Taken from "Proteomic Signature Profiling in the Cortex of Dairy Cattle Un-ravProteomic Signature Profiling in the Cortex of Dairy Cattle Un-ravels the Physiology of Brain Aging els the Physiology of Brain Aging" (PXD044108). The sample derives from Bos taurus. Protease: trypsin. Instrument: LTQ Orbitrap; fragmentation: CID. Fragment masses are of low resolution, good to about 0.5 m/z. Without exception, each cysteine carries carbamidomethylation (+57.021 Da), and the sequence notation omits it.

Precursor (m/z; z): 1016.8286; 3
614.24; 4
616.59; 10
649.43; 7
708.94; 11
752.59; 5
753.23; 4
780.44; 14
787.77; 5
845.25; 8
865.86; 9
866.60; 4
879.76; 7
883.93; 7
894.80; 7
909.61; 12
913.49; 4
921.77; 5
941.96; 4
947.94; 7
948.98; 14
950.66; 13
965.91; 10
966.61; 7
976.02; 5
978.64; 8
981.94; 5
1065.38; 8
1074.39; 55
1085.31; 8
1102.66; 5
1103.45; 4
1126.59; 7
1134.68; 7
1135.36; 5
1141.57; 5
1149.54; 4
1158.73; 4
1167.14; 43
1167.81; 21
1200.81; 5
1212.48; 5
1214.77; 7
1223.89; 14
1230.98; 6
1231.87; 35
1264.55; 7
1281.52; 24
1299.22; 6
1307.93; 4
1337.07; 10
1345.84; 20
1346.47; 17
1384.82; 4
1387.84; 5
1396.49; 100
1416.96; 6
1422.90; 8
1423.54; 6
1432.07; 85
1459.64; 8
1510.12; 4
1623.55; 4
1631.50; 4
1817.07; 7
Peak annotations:
- 649.43: y5
- 780.44: y6 +M
- 879.76: y7 +V
- 950.66: y8 +A
- 1134.68: y10 +IA
- 1231.87: y11 +P
- 616.59: y11(2+)
- 1416.96: y13 +GK
- 708.94: y13(2+)
- 752.59: y14(2+) +S
- 966.61: y18(2+)
- 1074.39: y20(2+) +ES
- 1167.14: y21(2+) +W
- 1281.52: y23(2+) +DL
- 1346.47: y24(2+) +E
- 1396.49: y25(2+) +T
- 1432.07: y26(2+) +A
- 909.61: b17(2+)
- 1135.36: b22(2+)
- 1200.81: b23(2+) +M
- 1214.77: y11-17
- 948.98: b18-18(2+)
Potential peptides:
1. NAATEDLWESLEN(+0.98)ASGKPIAAVMNTWTK, probability 0.85
2. N(+0.98)AATEDLWESLENASGKPIAAVMNTWTK, probability 0.05
Calculated mass: 3047.4546 Da
From protein: Aminopeptidase (NPEPPS, E1BP91)
Residues: 474-501
Species: Bos taurus
Order taken from the database: N1-A2, D6-L7, E9-S10, L11-A14, G16-K17, I19-A20, N24-K28